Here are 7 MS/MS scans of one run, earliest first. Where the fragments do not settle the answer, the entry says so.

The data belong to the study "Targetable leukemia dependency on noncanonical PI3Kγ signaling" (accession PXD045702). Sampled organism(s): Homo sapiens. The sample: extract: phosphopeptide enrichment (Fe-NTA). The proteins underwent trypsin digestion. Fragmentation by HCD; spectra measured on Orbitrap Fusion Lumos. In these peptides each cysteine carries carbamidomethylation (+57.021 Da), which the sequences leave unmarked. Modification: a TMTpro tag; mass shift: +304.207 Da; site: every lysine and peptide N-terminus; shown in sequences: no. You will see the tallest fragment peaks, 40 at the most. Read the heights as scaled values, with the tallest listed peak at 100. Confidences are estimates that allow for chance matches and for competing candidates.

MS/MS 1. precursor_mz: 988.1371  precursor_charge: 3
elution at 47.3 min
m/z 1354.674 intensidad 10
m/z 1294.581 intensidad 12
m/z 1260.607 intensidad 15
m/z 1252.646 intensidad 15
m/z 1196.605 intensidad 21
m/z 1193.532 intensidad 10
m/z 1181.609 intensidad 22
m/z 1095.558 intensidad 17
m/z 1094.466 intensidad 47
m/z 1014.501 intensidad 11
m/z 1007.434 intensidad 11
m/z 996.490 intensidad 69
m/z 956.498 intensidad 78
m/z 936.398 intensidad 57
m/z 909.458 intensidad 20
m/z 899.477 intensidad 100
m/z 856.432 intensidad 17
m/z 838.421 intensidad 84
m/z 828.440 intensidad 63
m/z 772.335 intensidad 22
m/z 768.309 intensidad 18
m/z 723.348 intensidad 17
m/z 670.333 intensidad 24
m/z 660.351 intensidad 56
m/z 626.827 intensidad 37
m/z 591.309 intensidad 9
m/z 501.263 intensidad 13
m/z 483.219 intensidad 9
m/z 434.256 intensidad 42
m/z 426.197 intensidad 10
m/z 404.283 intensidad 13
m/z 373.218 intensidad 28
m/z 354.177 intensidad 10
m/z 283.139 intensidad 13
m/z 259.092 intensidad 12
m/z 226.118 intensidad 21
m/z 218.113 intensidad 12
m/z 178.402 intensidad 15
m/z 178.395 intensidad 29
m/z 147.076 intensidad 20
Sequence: EPEPAAGPQAEESATVSAPAPMS(ph)PTR (99%)
Explained intensity: 78%
Ion assignments:
m/z 1354.674 intensidad 10 = y(14)-H3PO4
m/z 1294.581 intensidad 12 = y(12)
m/z 1260.607 intensidad 15 = n/a
m/z 1252.646 intensidad 15 = b(10)
m/z 1196.605 intensidad 21 = y(12)-H3PO4
m/z 1193.532 intensidad 10 = y(11)
m/z 1181.609 intensidad 22 = b(9)
m/z 1095.558 intensidad 17 = y(11)-H3PO4
m/z 1094.466 intensidad 47 = y(10)
m/z 1014.501 intensidad 11 = n/a
m/z 1007.434 intensidad 11 = y(9)
m/z 996.490 intensidad 69 = y(10)-H3PO4
m/z 956.498 intensidad 78 = b(7)
m/z 936.398 intensidad 57 = y(8)
m/z 909.458 intensidad 20 = y(9)-H3PO4
m/z 899.477 intensidad 100 = b(6)
m/z 856.432 intensidad 17 = n/a
m/z 838.421 intensidad 84 = y(8)-H3PO4
m/z 828.440 intensidad 63 = b(5)
m/z 772.335 intensidad 22 = n/a
m/z 768.309 intensidad 18 = y(6)
m/z 723.348 intensidad 17 = n/a
m/z 670.333 intensidad 24 = y(6)-H3PO4
m/z 660.351 intensidad 56 = b(3)
m/z 626.827 intensidad 37 = n/a
m/z 591.309 intensidad 9 = n/a
m/z 501.263 intensidad 13 = n/a
m/z 483.219 intensidad 9 = n/a
m/z 434.256 intensidad 42 = b(1)
m/z 426.197 intensidad 10 = internal-PQAE
m/z 404.283 intensidad 13 = n/a
m/z 373.218 intensidad 28 = y(3)
m/z 354.177 intensidad 10 = internal-AGPQ
m/z 283.139 intensidad 13 = internal-GPQ
m/z 259.092 intensidad 12 = internal-EE
m/z 226.118 intensidad 21 = internal-PQ
m/z 218.113 intensidad 12 = n/a
m/z 178.402 intensidad 15 = n/a
m/z 178.395 intensidad 29 = n/a
m/z 147.076 intensidad 20 = n/a

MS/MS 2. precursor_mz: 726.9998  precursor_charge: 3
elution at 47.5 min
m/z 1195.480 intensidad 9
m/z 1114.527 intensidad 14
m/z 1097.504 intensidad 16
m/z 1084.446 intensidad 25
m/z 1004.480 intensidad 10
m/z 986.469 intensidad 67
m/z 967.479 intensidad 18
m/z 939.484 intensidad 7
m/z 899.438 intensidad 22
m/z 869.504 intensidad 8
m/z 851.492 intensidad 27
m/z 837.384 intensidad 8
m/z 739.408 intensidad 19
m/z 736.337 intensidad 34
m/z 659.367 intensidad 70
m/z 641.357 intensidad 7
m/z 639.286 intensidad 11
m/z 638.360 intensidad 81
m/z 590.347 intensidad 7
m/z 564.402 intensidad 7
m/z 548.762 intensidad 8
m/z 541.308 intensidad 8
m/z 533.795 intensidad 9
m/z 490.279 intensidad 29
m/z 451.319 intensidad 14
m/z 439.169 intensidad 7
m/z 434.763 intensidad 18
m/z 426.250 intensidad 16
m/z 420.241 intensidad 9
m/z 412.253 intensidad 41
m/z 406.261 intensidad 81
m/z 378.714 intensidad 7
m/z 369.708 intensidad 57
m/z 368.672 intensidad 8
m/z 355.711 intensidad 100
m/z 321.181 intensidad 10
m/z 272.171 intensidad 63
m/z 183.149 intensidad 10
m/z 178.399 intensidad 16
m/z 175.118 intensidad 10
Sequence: TPSS(ph)PLQSCTPSLS(ph)PR (95%)
Explained intensity: 59%
Ion assignments:
m/z 1195.480 intensidad 9 = y(10)-NH3
m/z 1114.527 intensidad 14 = y(10)-H3PO4
m/z 1097.504 intensidad 16 = n/a
m/z 1084.446 intensidad 25 = y(9)
m/z 1004.480 intensidad 10 = n/a
m/z 986.469 intensidad 67 = y(9)-H3PO4
m/z 967.479 intensidad 18 = b(6)
m/z 939.484 intensidad 7 = a(6)
m/z 899.438 intensidad 22 = y(8)-H3PO4
m/z 869.504 intensidad 8 = b(6)-H3PO4
m/z 851.492 intensidad 27 = n/a
m/z 837.384 intensidad 8 = y(7)
m/z 739.408 intensidad 19 = y(7)-H3PO4
m/z 736.337 intensidad 34 = y(6)
m/z 659.367 intensidad 70 = b(4)-H3PO4
m/z 641.357 intensidad 7 = n/a
m/z 639.286 intensidad 11 = y(5)
m/z 638.360 intensidad 81 = y(6)-H3PO4
m/z 590.347 intensidad 7 = b(3)
m/z 564.402 intensidad 7 = n/a
m/z 548.762 intensidad 8 = n/a
m/z 541.308 intensidad 8 = y(5)-H3PO4
m/z 533.795 intensidad 9 = n/a
m/z 490.279 intensidad 29 = n/a
m/z 451.319 intensidad 14 = n/a
m/z 439.169 intensidad 7 = y(3)
m/z 434.763 intensidad 18 = n/a
m/z 426.250 intensidad 16 = n/a
m/z 420.241 intensidad 9 = n/a
m/z 412.253 intensidad 41 = n/a
m/z 406.261 intensidad 81 = b(1)
m/z 378.714 intensidad 7 = n/a
m/z 369.708 intensidad 57 = n/a
m/z 368.672 intensidad 8 = y(6)++
m/z 355.711 intensidad 100 = n/a
m/z 321.181 intensidad 10 = n/a
m/z 272.171 intensidad 63 = y(2)
m/z 183.149 intensidad 10 = n/a
m/z 178.399 intensidad 16 = n/a
m/z 175.118 intensidad 10 = y(1)

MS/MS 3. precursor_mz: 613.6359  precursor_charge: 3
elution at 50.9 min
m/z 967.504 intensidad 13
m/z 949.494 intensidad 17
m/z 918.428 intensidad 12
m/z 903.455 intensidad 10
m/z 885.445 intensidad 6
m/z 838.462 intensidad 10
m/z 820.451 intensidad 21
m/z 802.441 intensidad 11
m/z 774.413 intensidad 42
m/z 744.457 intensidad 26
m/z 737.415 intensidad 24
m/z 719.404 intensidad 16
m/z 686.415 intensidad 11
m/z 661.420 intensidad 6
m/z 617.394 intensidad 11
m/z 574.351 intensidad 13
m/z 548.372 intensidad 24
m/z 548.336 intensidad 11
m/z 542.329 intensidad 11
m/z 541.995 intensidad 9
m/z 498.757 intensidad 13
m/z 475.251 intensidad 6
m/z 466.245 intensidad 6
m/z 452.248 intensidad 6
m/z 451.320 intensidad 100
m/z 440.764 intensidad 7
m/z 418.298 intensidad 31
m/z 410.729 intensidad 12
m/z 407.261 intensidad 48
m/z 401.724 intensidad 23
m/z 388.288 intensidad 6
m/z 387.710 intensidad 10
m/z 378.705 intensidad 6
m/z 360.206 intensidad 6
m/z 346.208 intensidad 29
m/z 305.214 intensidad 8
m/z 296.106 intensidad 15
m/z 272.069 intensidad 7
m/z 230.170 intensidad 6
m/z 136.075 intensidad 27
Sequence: LSS(ph)YTECYK (55%); or LS(ph)SYTECYK (45%)
Positional isomers that this scan does not fully resolve.
Ion assignments for the first candidate:
m/z 967.504 intensidad 13 = b(6)-H3PO4
m/z 949.494 intensidad 17 = n/a
m/z 918.428 intensidad 12 = b(5)-H2O
m/z 903.455 intensidad 10 = y(4)
m/z 885.445 intensidad 6 = y(4)-H2O
m/z 838.462 intensidad 10 = b(5)-H3PO4
m/z 820.451 intensidad 21 = n/a
m/z 802.441 intensidad 11 = n/a
m/z 774.413 intensidad 42 = y(3)
m/z 744.457 intensidad 26 = n/a
m/z 737.415 intensidad 24 = b(4)-H3PO4
m/z 719.404 intensidad 16 = n/a
m/z 686.415 intensidad 11 = n/a
m/z 661.420 intensidad 6 = n/a
m/z 617.394 intensidad 11 = n/a
m/z 574.351 intensidad 13 = b(3)-H3PO4
m/z 548.372 intensidad 24 = n/a
m/z 548.336 intensidad 11 = n/a
m/z 542.329 intensidad 11 = n/a
m/z 541.995 intensidad 9 = n/a
m/z 498.757 intensidad 13 = n/a
m/z 475.251 intensidad 6 = n/a
m/z 466.245 intensidad 6 = n/a
m/z 452.248 intensidad 6 = n/a
m/z 451.320 intensidad 100 = y(1)
m/z 440.764 intensidad 7 = n/a
m/z 418.298 intensidad 31 = b(1)
m/z 410.729 intensidad 12 = n/a
m/z 407.261 intensidad 48 = n/a
m/z 401.724 intensidad 23 = n/a
m/z 388.288 intensidad 6 = n/a
m/z 387.710 intensidad 10 = y(3)++
m/z 378.705 intensidad 6 = n/a
m/z 360.206 intensidad 6 = n/a
m/z 346.208 intensidad 29 = n/a
m/z 305.214 intensidad 8 = cleaved tag
m/z 296.106 intensidad 15 = n/a
m/z 272.069 intensidad 7 = n/a
m/z 230.170 intensidad 6 = n/a
m/z 136.075 intensidad 27 = immonium Y

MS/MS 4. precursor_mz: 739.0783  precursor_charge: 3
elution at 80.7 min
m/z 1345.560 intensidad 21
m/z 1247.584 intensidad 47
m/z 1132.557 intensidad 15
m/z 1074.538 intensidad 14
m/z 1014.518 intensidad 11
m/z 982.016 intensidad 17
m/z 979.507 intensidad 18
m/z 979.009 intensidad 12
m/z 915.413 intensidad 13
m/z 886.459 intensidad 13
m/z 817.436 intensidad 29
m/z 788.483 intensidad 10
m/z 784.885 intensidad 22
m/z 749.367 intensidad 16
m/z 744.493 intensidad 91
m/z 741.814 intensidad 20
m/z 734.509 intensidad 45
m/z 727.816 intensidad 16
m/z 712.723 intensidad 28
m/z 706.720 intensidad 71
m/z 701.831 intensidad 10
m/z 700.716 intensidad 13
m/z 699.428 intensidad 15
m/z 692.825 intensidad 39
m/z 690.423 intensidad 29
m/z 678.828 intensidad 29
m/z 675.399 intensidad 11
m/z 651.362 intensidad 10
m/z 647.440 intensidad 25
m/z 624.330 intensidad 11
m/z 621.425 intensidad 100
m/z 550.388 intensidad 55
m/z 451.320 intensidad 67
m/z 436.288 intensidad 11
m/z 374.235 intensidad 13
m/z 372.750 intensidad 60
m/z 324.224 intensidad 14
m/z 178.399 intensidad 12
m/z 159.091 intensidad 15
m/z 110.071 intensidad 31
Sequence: LSS(ph)TLQETQVPPVK (50%); or LS(ph)STLQETQVPPVK (30%); or LSST(ph)LQETQVPPVK (15%)
Positional isomers that this scan does not fully resolve.
Ion assignments for the first candidate:
m/z 1345.560 intensidad 21 = n/a
m/z 1247.584 intensidad 47 = n/a
m/z 1132.557 intensidad 15 = n/a
m/z 1074.538 intensidad 14 = n/a
m/z 1014.518 intensidad 11 = b(6)
m/z 982.016 intensidad 17 = n/a
m/z 979.507 intensidad 18 = n/a
m/z 979.009 intensidad 12 = n/a
m/z 915.413 intensidad 13 = n/a
m/z 886.459 intensidad 13 = b(5)
m/z 817.436 intensidad 29 = n/a
m/z 788.483 intensidad 10 = b(5)-H3PO4
m/z 784.885 intensidad 22 = n/a
m/z 749.367 intensidad 16 = n/a
m/z 744.493 intensidad 91 = y(4)
m/z 741.814 intensidad 20 = n/a
m/z 734.509 intensidad 45 = n/a
m/z 727.816 intensidad 16 = n/a
m/z 712.723 intensidad 28 = n/a
m/z 706.720 intensidad 71 = n/a
m/z 701.831 intensidad 10 = n/a
m/z 700.716 intensidad 13 = n/a
m/z 699.428 intensidad 15 = n/a
m/z 692.825 intensidad 39 = n/a
m/z 690.423 intensidad 29 = n/a
m/z 678.828 intensidad 29 = n/a
m/z 675.399 intensidad 11 = b(4)-H3PO4
m/z 651.362 intensidad 10 = n/a
m/z 647.440 intensidad 25 = y(3)
m/z 624.330 intensidad 11 = n/a
m/z 621.425 intensidad 100 = n/a
m/z 550.388 intensidad 55 = y(2)
m/z 451.320 intensidad 67 = y(1)
m/z 436.288 intensidad 11 = n/a
m/z 374.235 intensidad 13 = n/a
m/z 372.750 intensidad 60 = y(4)++
m/z 324.224 intensidad 14 = y(3)++
m/z 178.399 intensidad 12 = n/a
m/z 159.091 intensidad 15 = n/a
m/z 110.071 intensidad 31 = n/a

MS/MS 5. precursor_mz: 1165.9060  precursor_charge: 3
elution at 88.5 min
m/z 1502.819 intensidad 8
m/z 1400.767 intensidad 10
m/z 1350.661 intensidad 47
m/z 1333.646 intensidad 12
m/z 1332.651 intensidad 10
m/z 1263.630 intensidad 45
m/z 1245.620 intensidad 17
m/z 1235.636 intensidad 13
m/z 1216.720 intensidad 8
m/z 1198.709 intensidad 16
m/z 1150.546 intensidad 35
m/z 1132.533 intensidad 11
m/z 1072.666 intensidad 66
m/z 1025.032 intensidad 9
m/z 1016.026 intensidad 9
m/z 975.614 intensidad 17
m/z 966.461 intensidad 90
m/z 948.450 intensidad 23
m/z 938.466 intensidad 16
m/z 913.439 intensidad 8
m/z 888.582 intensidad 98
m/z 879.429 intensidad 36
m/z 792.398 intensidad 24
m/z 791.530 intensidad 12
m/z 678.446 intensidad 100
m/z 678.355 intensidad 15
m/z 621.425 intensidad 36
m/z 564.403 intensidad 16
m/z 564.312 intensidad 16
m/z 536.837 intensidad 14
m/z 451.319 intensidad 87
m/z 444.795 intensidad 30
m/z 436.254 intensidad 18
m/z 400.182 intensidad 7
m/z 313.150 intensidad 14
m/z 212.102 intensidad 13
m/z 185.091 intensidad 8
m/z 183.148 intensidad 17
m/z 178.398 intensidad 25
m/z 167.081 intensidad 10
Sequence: MQNNSSPSISPNTSFTSDGS(ph)PSPLGGIK (65%); or MQNNSSPSISPNTSFTS(ph)DGSPSPLGGIK (25%); or MQNNSSPSISPNTS(ph)FTSDGSPSPLGGIK (5%)
Positional isomers that this scan does not fully resolve.
Ion assignments for the first candidate:
m/z 1502.819 intensidad 8 = n/a
m/z 1400.767 intensidad 10 = y(12)-H3PO4
m/z 1350.661 intensidad 47 = b(10)
m/z 1333.646 intensidad 12 = b(10)-NH3
m/z 1332.651 intensidad 10 = b(10)-H2O
m/z 1263.630 intensidad 45 = b(9)
m/z 1245.620 intensidad 17 = b(9)-H2O
m/z 1235.636 intensidad 13 = a(9)
m/z 1216.720 intensidad 8 = n/a
m/z 1198.709 intensidad 16 = y(10)-H3PO4
m/z 1150.546 intensidad 35 = b(8)
m/z 1132.533 intensidad 11 = b(8)-H2O
m/z 1072.666 intensidad 66 = y(8)
m/z 1025.032 intensidad 9 = n/a
m/z 1016.026 intensidad 9 = n/a
m/z 975.614 intensidad 17 = y(7)
m/z 966.461 intensidad 90 = b(6)
m/z 948.450 intensidad 23 = b(6)-H2O
m/z 938.466 intensidad 16 = a(6)
m/z 913.439 intensidad 8 = n/a
m/z 888.582 intensidad 98 = y(6)
m/z 879.429 intensidad 36 = b(5)
m/z 792.398 intensidad 24 = b(4)
m/z 791.530 intensidad 12 = y(5)
m/z 678.446 intensidad 100 = y(4)
m/z 678.355 intensidad 15 = b(3)
m/z 621.425 intensidad 36 = y(3)
m/z 564.403 intensidad 16 = y(2)
m/z 564.312 intensidad 16 = b(2)
m/z 536.837 intensidad 14 = y(8)++
m/z 451.319 intensidad 87 = y(1)
m/z 444.795 intensidad 30 = y(6)++
m/z 436.254 intensidad 18 = b(1)
m/z 400.182 intensidad 7 = internal-SPNT
m/z 313.150 intensidad 14 = internal-PNT
m/z 212.102 intensidad 13 = internal-PN
m/z 185.091 intensidad 8 = internal-SP
m/z 183.148 intensidad 17 = n/a
m/z 178.398 intensidad 25 = n/a
m/z 167.081 intensidad 10 = internal-SP-H2O

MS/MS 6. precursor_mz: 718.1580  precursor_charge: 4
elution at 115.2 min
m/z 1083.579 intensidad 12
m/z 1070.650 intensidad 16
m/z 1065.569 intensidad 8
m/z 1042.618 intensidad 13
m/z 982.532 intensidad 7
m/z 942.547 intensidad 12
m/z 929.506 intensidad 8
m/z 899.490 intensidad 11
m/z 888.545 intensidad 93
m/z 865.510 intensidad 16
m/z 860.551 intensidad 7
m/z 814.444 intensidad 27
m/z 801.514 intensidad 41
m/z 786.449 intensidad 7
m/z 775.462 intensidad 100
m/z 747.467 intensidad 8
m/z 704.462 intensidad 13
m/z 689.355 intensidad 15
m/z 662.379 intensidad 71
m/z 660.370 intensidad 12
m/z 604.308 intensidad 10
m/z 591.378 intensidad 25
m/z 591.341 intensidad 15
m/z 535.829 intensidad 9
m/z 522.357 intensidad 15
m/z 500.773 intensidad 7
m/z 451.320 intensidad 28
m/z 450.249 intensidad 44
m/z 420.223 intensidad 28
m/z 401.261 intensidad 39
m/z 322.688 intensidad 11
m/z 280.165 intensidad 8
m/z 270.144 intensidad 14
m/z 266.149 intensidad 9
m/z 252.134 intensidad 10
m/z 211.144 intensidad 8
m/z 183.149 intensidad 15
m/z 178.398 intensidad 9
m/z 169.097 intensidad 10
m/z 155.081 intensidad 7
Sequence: AGGTALLPGPPAPSPLPATPLS(ph)AK (99%)
Explained intensity: 86%
Ion assignments:
m/z 1083.579 intensidad 12 = n/a
m/z 1070.650 intensidad 16 = y(8)-H3PO4
m/z 1065.569 intensidad 8 = n/a
m/z 1042.618 intensidad 13 = b(9)
m/z 982.532 intensidad 7 = y(6)-H2O
m/z 942.547 intensidad 12 = y(17)-H3PO4++
m/z 929.506 intensidad 8 = n/a
m/z 899.490 intensidad 11 = y(5)
m/z 888.545 intensidad 93 = b(7)
m/z 865.510 intensidad 16 = y(15)-H3PO4++
m/z 860.551 intensidad 7 = a(7)
m/z 814.444 intensidad 27 = n/a
m/z 801.514 intensidad 41 = y(5)-H3PO4
m/z 786.449 intensidad 7 = n/a
m/z 775.462 intensidad 100 = b(6)
m/z 747.467 intensidad 8 = a(6)
m/z 704.462 intensidad 13 = y(4)-H3PO4
m/z 689.355 intensidad 15 = y(3)
m/z 662.379 intensidad 71 = b(5)
m/z 660.370 intensidad 12 = n/a
m/z 604.308 intensidad 10 = n/a
m/z 591.378 intensidad 25 = y(3)-H3PO4
m/z 591.341 intensidad 15 = b(4)
m/z 535.829 intensidad 9 = y(8)-H3PO4++
m/z 522.357 intensidad 15 = y(2)
m/z 500.773 intensidad 7 = y(6)++
m/z 451.320 intensidad 28 = y(1)
m/z 450.249 intensidad 44 = y(5)++
m/z 420.223 intensidad 28 = internal-PGPPA
m/z 401.261 intensidad 39 = y(5)-H3PO4++
m/z 322.688 intensidad 11 = n/a
m/z 280.165 intensidad 8 = n/a
m/z 270.144 intensidad 14 = internal-PAT
m/z 266.149 intensidad 9 = internal-PPA
m/z 252.134 intensidad 10 = internal-PGP
m/z 211.144 intensidad 8 = internal-LP
m/z 183.149 intensidad 15 = internal-LP-CO
m/z 178.398 intensidad 9 = n/a
m/z 169.097 intensidad 10 = internal-PA
m/z 155.081 intensidad 7 = internal-PG

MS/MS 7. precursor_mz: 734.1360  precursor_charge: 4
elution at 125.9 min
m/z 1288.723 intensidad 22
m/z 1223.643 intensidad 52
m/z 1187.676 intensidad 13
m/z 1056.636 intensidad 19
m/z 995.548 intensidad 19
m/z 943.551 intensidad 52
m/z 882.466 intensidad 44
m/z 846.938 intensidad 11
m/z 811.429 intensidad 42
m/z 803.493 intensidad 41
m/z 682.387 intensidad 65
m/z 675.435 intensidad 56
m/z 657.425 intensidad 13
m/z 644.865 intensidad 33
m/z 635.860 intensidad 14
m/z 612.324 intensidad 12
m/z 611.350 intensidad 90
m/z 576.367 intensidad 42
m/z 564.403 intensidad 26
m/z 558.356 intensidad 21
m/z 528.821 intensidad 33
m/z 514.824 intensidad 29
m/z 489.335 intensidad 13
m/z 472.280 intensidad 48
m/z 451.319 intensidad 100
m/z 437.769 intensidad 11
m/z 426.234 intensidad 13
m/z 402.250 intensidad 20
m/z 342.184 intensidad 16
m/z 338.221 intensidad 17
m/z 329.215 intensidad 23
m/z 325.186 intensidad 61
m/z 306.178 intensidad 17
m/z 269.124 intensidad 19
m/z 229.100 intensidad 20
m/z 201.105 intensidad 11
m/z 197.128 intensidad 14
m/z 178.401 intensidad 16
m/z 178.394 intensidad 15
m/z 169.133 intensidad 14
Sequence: ALSVQAS(ph)LMTPVQPMLAEACK (99%)
Explained intensity: 74%
Ion assignments:
m/z 1288.723 intensidad 22 = b(10)-H3PO4
m/z 1223.643 intensidad 52 = y(8)
m/z 1187.676 intensidad 13 = b(9)-H3PO4
m/z 1056.636 intensidad 19 = b(8)-H3PO4
m/z 995.548 intensidad 19 = y(6)
m/z 943.551 intensidad 52 = b(7)-H3PO4
m/z 882.466 intensidad 44 = y(5)
m/z 846.938 intensidad 11 = n/a
m/z 811.429 intensidad 42 = y(4)
m/z 803.493 intensidad 41 = b(5)
m/z 682.387 intensidad 65 = y(3)
m/z 675.435 intensidad 56 = b(4)
m/z 657.425 intensidad 13 = b(4)-H2O
m/z 644.865 intensidad 33 = n/a
m/z 635.860 intensidad 14 = n/a
m/z 612.324 intensidad 12 = y(8)++
m/z 611.350 intensidad 90 = y(2)
m/z 576.367 intensidad 42 = b(3)
m/z 564.403 intensidad 26 = n/a
m/z 558.356 intensidad 21 = b(3)-H2O
m/z 528.821 intensidad 33 = n/a
m/z 514.824 intensidad 29 = n/a
m/z 489.335 intensidad 13 = b(2)
m/z 472.280 intensidad 48 = n/a
m/z 451.319 intensidad 100 = y(1)
m/z 437.769 intensidad 11 = n/a
m/z 426.234 intensidad 13 = internal-TPVQ
m/z 402.250 intensidad 20 = n/a
m/z 342.184 intensidad 16 = internal-PML
m/z 338.221 intensidad 17 = n/a
m/z 329.215 intensidad 23 = n/a
m/z 325.186 intensidad 61 = internal-PVQ
m/z 306.178 intensidad 17 = y(2)++
m/z 269.124 intensidad 19 = n/a
m/z 229.100 intensidad 20 = internal-PM
m/z 201.105 intensidad 11 = internal-PM-CO
m/z 197.128 intensidad 14 = internal-PV
m/z 178.401 intensidad 16 = n/a
m/z 178.394 intensidad 15 = n/a
m/z 169.133 intensidad 14 = internal-PV-CO